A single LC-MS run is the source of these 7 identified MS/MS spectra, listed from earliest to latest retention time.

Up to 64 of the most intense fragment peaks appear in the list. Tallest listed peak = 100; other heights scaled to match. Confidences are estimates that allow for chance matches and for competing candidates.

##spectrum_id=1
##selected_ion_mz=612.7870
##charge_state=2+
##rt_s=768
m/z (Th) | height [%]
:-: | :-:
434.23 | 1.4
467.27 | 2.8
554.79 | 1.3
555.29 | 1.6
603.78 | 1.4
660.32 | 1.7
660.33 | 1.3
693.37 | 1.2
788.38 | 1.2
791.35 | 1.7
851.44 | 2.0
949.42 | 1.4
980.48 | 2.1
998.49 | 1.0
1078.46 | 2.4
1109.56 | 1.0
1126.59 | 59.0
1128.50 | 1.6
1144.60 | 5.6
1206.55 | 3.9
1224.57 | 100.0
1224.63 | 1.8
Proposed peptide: RLS(+79.97)QPESAEK
Est. probability: 90%
Share of listed intensity explained: 60%
Measured neutral mass: 1223.559 Da
Peak labels:
434.23	y4
467.27	b4-H3PO4
603.78	precursor-H2O²⁺
660.32	y6
693.37	b6-H3PO4
788.38	y7
791.35	b6
851.44	b8-H3PO4
949.42	b8
980.48	b9-H3PO4
1078.46	b9
1224.57	precursor

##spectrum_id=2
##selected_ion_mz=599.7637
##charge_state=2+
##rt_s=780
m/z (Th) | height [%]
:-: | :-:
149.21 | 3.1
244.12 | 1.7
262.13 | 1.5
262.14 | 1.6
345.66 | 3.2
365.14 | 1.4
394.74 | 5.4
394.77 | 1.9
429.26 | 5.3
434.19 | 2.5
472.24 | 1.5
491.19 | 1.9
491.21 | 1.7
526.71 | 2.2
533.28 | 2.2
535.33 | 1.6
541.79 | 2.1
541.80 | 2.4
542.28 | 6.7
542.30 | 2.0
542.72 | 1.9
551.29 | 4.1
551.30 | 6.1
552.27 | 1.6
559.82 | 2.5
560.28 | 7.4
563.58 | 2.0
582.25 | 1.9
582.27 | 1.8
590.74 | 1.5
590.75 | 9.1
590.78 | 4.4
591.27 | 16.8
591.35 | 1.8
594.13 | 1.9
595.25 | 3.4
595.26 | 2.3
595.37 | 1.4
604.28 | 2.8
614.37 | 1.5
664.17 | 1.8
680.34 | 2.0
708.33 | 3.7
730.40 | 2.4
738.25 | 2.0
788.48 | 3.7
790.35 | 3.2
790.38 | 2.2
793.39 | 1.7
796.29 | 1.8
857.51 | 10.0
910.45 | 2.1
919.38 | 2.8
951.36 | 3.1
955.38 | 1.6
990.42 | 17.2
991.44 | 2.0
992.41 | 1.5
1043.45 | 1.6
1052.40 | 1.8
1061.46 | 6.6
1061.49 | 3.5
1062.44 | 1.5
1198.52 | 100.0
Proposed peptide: HAAEGEIY(+79.97)TK
Est. probability: 99%
Share of listed intensity explained: 54%
Measured neutral mass: 1197.513 Da
Peak labels:
262.13	b3-H2O
345.66	b7-H2O²⁺
491.19	y3
526.71	b9²⁺
590.75	precursor-H2O²⁺
595.25	b6
604.28	y4
680.34	a7
708.33	b7
790.35	y6
919.38	y7
951.36	b8
990.42	y8
1043.45	y9-H2O
1052.40	b9
1061.46	y9
1198.52	precursor

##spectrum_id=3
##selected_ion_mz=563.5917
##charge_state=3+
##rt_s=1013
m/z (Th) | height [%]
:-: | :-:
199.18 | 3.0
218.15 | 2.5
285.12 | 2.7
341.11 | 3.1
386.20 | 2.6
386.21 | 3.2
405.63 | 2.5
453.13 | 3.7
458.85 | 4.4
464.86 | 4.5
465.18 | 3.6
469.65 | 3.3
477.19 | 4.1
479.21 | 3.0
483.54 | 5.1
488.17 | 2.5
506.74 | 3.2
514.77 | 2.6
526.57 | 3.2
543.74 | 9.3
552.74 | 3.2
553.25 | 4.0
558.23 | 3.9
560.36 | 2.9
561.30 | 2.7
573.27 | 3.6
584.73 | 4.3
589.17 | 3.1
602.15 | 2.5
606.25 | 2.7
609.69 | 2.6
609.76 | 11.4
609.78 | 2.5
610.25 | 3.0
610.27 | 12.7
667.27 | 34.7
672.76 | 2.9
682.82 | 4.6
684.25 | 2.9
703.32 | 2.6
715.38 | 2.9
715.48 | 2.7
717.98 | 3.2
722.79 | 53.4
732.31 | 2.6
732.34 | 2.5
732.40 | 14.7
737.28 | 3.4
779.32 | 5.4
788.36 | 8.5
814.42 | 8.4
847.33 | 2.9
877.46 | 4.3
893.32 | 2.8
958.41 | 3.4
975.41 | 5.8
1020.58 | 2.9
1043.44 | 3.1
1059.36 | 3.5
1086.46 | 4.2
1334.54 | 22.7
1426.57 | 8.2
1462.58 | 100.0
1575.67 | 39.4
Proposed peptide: LIEDNEY(+79.97)TAREGAK
Est. probability: 99%
Share of listed intensity explained: 63%
Measured neutral mass: 1687.753 Da
Peak labels:
199.18	a2
218.15	y2
386.20	y4-H2O
479.21	y8-H2O²⁺
543.74	y9-H2O²⁺
552.74	y9²⁺
553.25	y9²⁺ isotope
602.15	int DNEY(+79.97)
609.76	y10²⁺
610.27	y10²⁺ isotope
667.27	y11²⁺
715.38	y7-NH3
722.79	y12-H2O²⁺
732.40	y7
779.32	y13-H2O²⁺
958.41	y8-NH3
1086.46	y9-H2O
1462.58	y12
1575.67	y13

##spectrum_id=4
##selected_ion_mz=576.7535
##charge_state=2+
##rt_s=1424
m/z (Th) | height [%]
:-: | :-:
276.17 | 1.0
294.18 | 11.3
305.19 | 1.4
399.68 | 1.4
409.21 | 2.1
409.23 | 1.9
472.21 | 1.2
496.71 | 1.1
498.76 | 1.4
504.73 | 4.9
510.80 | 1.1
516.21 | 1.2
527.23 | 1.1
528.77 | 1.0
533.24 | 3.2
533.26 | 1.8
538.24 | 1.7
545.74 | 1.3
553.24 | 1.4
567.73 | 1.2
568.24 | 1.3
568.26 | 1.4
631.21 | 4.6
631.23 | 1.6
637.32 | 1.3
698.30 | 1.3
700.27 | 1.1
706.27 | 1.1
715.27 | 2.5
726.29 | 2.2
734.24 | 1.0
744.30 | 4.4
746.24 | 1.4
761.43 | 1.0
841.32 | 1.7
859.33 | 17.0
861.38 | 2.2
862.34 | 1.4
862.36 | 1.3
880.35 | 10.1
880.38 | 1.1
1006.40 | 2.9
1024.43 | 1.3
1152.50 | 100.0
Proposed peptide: SGKY(+79.97)DLDFK
Est. probability: 99%
Share of listed intensity explained: 81%
Measured neutral mass: 1151.492 Da
Peak labels:
294.18	y2
409.21	y3
504.73	y7²⁺
533.24	y8²⁺
568.24	precursor-NH3²⁺
631.21	b5
637.32	y5
726.29	b6-H2O
744.30	b6
841.32	b7-H2O
859.33	b7
862.34	y6-H2O
880.35	y6
1006.40	b8
1152.50	precursor

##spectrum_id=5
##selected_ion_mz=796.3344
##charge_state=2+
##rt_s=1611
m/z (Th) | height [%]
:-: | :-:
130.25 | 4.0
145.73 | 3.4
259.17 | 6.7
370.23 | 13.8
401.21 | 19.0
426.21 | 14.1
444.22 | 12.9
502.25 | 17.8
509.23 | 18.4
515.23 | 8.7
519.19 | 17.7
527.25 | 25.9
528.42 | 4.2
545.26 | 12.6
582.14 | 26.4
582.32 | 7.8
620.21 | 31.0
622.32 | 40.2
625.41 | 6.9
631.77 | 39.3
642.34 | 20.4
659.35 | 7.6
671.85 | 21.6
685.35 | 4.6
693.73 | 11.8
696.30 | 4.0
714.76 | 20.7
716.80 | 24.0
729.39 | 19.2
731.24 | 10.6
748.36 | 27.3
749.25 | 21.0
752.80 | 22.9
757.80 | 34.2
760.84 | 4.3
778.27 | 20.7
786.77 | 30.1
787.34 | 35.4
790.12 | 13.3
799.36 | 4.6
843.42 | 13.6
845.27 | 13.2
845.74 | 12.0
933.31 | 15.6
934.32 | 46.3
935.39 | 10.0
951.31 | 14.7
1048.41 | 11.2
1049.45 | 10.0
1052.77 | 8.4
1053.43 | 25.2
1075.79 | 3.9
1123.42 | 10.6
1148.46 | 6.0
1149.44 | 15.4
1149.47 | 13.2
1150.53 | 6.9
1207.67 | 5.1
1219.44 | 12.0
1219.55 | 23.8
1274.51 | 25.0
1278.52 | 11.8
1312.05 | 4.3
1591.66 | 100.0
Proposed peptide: SGGIETIANEY(+79.97)SDR
Est. probability: 90%
Share of listed intensity explained: 33%
Measured neutral mass: 1590.654 Da
Peak labels:
401.21	int GIET
426.21	b5-H2O
527.25	b6-H2O
545.26	b6
620.21	y4
729.39	b8
731.24	y5-H2O
749.25	y5
787.34	precursor-H2O²⁺
843.42	b9
845.27	y6-H2O
934.32	y7
1148.46	y9
1591.66	precursor

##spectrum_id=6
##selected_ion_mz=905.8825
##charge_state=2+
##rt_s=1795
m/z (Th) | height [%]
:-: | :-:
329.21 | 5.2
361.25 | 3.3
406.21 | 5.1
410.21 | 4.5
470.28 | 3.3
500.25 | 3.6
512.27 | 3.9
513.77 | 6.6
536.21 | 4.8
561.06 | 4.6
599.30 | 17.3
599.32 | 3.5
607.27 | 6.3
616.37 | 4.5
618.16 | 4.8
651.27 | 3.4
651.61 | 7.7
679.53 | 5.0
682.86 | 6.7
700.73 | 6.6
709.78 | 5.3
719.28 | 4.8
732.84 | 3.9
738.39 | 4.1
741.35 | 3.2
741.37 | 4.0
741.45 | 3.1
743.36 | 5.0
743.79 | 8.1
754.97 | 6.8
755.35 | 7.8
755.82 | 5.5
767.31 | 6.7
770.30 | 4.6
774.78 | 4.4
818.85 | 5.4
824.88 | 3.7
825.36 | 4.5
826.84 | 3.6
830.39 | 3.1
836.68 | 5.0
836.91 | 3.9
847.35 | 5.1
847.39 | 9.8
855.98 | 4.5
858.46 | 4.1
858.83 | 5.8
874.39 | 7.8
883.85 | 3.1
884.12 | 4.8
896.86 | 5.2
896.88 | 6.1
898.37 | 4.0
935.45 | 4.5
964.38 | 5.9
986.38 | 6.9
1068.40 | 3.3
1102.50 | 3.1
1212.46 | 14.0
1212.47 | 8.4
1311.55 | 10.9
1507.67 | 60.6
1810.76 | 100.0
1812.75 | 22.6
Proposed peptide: SSEPVVTM(+15.99)SVEY(+79.97)QMK
Est. probability: 85%
Alternative assignments: none of these, 15%
Share of listed intensity explained: 44%
Measured neutral mass: 1809.750 Da
Peak labels:
406.21	y3
599.30	b6
818.85	y13²⁺
847.39	b8
896.88	precursor-H2O²⁺
964.38	y7
1212.47	y9
1311.55	y10
1507.67	y12
1810.76	precursor

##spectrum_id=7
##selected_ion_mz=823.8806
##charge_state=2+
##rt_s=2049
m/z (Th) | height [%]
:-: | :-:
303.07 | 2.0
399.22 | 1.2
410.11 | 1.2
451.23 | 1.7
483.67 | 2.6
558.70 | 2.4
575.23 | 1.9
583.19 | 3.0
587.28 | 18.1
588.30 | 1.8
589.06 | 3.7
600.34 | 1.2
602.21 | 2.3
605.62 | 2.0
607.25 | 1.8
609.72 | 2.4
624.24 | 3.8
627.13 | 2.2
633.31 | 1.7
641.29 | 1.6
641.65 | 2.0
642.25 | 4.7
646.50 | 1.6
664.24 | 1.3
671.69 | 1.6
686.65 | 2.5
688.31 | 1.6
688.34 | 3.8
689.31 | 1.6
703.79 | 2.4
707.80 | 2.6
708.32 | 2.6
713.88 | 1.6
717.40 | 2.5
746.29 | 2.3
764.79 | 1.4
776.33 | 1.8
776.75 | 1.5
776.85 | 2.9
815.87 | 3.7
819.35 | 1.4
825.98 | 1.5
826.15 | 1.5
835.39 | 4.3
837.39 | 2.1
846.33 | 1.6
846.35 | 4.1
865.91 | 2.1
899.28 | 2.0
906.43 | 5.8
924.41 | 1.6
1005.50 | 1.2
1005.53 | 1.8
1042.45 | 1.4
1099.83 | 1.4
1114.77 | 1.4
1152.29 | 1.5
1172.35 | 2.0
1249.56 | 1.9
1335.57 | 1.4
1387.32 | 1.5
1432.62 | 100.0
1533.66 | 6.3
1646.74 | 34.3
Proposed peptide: ITPSY(+79.97)VAFTPEGER
Est. probability: 99%
Share of listed intensity explained: 64%
Measured neutral mass: 1645.747 Da
Peak labels:
399.22	b4
587.28	y5
624.24	b5-H2O
642.25	b5
707.80	y12-H2O²⁺
835.39	y7
906.43	y8
1005.50	y9
1335.57	y11
1432.62	y12
1533.66	y13
1646.74	precursor

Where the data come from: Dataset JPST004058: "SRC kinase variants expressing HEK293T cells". Source species: Homo sapiens. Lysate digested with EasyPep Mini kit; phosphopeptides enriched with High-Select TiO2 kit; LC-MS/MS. Conditions of this sample: strain: HEK293T; material: cell lysate; extract: TiO2 phosphopeptide enrichment. The proteins were cleaved with trypsin.